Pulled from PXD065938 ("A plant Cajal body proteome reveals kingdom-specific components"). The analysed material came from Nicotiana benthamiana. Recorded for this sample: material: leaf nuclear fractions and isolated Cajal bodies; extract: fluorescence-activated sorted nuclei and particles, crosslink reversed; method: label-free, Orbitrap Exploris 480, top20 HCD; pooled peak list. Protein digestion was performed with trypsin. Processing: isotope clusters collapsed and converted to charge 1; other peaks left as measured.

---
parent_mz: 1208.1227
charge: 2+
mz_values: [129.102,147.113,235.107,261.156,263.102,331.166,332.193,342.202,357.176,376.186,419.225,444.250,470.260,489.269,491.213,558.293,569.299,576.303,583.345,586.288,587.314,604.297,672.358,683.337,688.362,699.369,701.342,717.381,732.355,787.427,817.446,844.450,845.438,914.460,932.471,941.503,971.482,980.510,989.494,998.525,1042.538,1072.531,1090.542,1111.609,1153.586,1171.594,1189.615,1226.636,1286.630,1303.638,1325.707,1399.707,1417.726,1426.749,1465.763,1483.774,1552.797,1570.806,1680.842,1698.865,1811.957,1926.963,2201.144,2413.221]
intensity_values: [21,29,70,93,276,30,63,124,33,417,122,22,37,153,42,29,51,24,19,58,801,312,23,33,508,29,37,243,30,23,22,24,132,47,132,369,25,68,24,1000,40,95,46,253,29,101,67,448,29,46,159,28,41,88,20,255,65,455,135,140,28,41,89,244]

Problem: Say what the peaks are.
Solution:
ion	m/z
y11+	998.525
y6+	587.314
y7+	688.362
y17+	1570.806
y13+	1226.636
b3+	376.186
y10+	941.503
b5+	604.297
b2+	263.102
y16+	1483.774
y12+	1111.609
b6+	717.381
y14+	1325.707
b4+	489.269
y18+	1698.865
y18-H2O+	1680.842
b7+	845.438
b8+	932.471
int(LLD)	342.202
y4+	419.225
b11-H2O+	1171.594
b10-H2O+	1072.531
y2+	261.156
y15+	1426.749
a2+	235.107
y11-H2O+	980.510
b11+	1189.615
y17-H2O+	1552.797
y3+	332.193
b5-H2O+	586.288
y6-H2O+	569.299
b8-H2O+	914.460
b10+	1090.542
b13+	1417.726
y20+	1926.963
int(LDLQ)	470.260
int(DLQ)	357.176
b6-H2O+	699.369
b12-H2O+	1286.630
y1+	147.113
y19+	1811.957
b13-H2O+	1399.707
b9-H2O+	971.482
a5+	576.303
b9+	989.494
y9+	844.450
y8+	787.427
a7+	817.446
y1-H2O+	129.102
y16-H2O+	1465.763

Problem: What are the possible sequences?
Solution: DFLLDLQSGTVDIGPGVTPASANK
How sure: very strong

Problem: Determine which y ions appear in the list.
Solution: y1, y2, y3, y4, y6, y7, y8, y9, y10, y11, y12, y13, y14, y15, y16, y17, y18, y19 and y20.

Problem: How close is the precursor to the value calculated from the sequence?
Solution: Calc. m/z 1208.1237, error -0.9 ppm.

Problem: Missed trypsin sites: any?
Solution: No site was missed.